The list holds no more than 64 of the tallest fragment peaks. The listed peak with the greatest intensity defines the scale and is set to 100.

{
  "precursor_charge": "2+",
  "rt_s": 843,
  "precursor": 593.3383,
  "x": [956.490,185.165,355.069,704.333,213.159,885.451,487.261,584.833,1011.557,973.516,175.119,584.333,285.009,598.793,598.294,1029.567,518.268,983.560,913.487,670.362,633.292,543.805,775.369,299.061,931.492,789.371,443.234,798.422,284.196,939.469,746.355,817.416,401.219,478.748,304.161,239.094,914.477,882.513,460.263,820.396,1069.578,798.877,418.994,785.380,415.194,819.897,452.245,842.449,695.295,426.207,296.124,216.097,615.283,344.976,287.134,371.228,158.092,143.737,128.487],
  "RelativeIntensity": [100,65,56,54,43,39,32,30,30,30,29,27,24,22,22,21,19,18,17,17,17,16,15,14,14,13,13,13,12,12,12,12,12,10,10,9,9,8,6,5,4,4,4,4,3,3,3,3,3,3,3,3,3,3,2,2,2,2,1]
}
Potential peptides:
1) VIASQQVRER - confident, 99%
Modifications: none | Chemical formula: C49H88N18O16 | Theoretical neutral mass: 1184.6626 Da | Precursor error: -0.4 ppm | Matched intensity: 57% | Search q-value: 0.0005 | Taxon: Spironucleus salmonicida | Neutral mass: 1184.662 Da | Stretches of unproven order: Q5-V7
Fragment ions: {"158.092": "y1-17", "175.119": "y1", "185.165": "a2", "213.159": "b2", "216.097": "int(SQ)", "284.196": "b3", "287.134": "y2-17", "304.161": "y2", "371.228": "b4", "415.194": "int(ASQQ)", "443.234": "y3-17", "460.263": "y3", "478.748": "y8-17^2+", "487.261": "y8^2+", "543.805": "y9^2+", "584.333": "prec-18^2+", "584.833": "prec-18^2+ 13C", "670.362": "y5-17", "798.422": "y6-17", "882.513": "b8", "885.451": "y7-17", "956.490": "y8-17", "973.516": "y8", "983.560": "a9", "1011.557": "b9", "1069.578": "y9-17"}

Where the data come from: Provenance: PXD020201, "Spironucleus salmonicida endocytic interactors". Species of origin: Spironucleus salmonicida. Recorded for this sample: extract: native anti-HA co-immunoprecipitation eluate. enzyme=trypsin. The instrument in this experiment was Orbitrap Fusion Lumos.